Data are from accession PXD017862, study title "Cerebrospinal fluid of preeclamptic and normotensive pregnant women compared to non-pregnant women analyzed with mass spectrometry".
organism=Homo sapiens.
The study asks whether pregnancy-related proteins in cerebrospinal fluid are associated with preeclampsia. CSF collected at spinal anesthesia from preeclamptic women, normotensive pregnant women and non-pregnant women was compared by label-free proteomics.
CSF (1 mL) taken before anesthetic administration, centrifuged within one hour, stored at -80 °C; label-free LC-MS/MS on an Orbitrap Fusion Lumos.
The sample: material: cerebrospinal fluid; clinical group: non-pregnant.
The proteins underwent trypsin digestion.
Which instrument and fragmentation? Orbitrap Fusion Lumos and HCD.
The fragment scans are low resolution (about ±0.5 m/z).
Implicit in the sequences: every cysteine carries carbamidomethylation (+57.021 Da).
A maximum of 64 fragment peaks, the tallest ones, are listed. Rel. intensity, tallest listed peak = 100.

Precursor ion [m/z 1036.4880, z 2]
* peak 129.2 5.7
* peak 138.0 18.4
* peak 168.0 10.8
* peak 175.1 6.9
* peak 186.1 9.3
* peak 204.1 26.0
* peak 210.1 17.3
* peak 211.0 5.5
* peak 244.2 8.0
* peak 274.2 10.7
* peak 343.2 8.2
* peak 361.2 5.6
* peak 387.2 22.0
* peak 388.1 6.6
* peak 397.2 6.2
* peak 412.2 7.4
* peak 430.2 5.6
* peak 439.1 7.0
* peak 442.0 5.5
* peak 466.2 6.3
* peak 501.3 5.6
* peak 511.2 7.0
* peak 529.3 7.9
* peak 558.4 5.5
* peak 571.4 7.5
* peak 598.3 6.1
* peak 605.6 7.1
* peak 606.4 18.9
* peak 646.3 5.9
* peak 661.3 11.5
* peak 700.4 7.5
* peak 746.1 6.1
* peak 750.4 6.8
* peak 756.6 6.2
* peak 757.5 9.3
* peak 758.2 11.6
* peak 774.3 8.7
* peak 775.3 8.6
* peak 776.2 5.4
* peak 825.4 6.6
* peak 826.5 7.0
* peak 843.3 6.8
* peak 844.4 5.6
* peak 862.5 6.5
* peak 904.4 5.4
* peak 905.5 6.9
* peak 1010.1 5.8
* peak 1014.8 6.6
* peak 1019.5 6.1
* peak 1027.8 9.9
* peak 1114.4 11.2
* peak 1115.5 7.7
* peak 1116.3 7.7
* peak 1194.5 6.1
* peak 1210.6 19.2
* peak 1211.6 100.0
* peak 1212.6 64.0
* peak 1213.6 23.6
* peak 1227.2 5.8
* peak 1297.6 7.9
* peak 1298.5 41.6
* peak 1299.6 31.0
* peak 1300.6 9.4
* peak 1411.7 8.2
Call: SEGSSVNLSPPLEQ(+0.98)CVPDR, probability 98%
Modified residues: deamidation on Q14
Calculated monoisotopic mass: 2070.9528 Da
Error: +4.2 ppm
Intensity explained: 57%
Cleavages seen: 11 of 18
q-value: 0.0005
Protein: Prothrombin (F2, P00734)
Stretches of unproven order: S1-G3, S5-N7, P11-L12, C15-V16, P17-D18
What each peak is:
y1: 175.1
y3: 387.2
y5: 646.3
y6: 775.3
y7: 904.4
y9: 1114.4
y10: 1211.6
y10^2: 606.4
y11: 1298.5
y12: 1411.7
b3: 274.2
b4: 361.2
b7: 661.3
b8: 774.3
b13: 1297.6
y6-NH3: 758.2
y10-NH3: 1194.5
b4-H2O: 343.2
b5-H2O: 430.2
b6-H2O: 529.3
precursor-H2O^2: 1027.8
y3 M+1: 388.1
y6 M+1: 776.2
y9 M+1: 1115.5
y10 M+1: 1212.6
y11 M+1: 1299.6